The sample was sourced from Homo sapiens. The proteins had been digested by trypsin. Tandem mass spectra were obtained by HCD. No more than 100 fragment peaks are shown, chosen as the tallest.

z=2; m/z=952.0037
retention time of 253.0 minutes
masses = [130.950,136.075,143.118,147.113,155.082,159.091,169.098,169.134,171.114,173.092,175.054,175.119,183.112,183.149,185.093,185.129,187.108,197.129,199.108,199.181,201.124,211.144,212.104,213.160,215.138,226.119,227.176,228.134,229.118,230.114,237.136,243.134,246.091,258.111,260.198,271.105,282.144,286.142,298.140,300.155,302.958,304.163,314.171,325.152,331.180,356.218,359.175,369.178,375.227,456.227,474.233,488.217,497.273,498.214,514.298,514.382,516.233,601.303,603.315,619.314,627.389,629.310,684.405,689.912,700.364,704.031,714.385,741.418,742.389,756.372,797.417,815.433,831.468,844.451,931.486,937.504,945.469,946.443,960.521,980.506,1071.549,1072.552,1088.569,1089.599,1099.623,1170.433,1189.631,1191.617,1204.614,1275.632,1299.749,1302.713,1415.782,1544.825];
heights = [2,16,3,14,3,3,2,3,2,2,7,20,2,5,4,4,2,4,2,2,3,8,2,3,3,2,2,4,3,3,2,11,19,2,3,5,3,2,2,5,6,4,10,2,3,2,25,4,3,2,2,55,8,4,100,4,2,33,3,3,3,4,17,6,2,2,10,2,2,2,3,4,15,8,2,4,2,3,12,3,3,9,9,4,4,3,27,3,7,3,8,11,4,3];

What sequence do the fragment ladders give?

The precursor m/z of 952.0037 at charge 2+ translates to a neutral mass of 1901.993 Da.

Reading from the C-terminal end, the y series starts at water plus a proton (19.018):
y1 175.119: +156.101 = R
y2 304.163: +129.044 = E
y4 514.298: +210.135 = a gap that fits L/I + P (order open)
y5 627.389: +113.091 = L/I
y6 684.405: +57.016 = G
y7 831.468: +147.063 = F
y8 960.521: +129.053 = E
y9 1088.569: +128.048 = Q
y10 1189.631: +101.062 = T
y11 1302.713: +113.082 = L/I
y12 1415.782: +113.069 = L/I
y13 1544.825: +129.043 = E
What remains between the final y ion and the whole peptide (MH+)? 358.18 = residues left unassigned

From the N-terminus, the b series, with one proton (1.007) as its origin:
b(n) 175.054: +174.047 = perhaps S + S
b(n) 246.091: +71.037 = A
b(n) 359.175: +113.084 = L/I
b(n) 488.217: +129.042 = E
b(n) 601.303: +113.086 = L/I
b(n) 714.385: +113.082 = L/I
b(n) 815.433: +101.048 = T
b(n) 1072.552: +257.119 = a gap that fits A + W, or E + K, or E + Q (order open)

The steps fix <gap 174.047>ALELLTQEFGL<gap 210.135>ER, where a mass stands for residues that they leave open. Any L could be I.

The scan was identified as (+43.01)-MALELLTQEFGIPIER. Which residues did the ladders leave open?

- (+43.01)-M: calculated 174.046, observed 174.047
- PI: calculated 210.137, observed 210.135
Total: 1901.992 Da calculated, 1901.993 Da from the precursor.

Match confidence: 0.99
Fragment assignments: int. GI-28 143.118, int. GI 171.114, b1 175.054, y1 175.119, int. IP-28 183.149, int. AL 185.129, int. LT-18 197.129, int. LL-28 199.181, int. IP 211.144, int. TQ-18 212.104, int. LT 215.138, int. LL 227.176, int. TQ 230.114, int. LE 243.134, b2 246.091, int. QE 258.111, y2 304.163, int. ALE 314.171, a3 331.180, int. LEL 356.218, b3 359.175, b4 488.217, y4-17 497.273, y4 514.298, b5 601.303, y5 627.389, y6 684.405, b6 714.385, b7-18 797.417, b7 815.433, y7 831.468, y8 960.521, y9-17 1071.549, b9 1072.552, y9 1088.569, y10 1189.631, y11 1302.713, y12 1415.782, y13 1544.825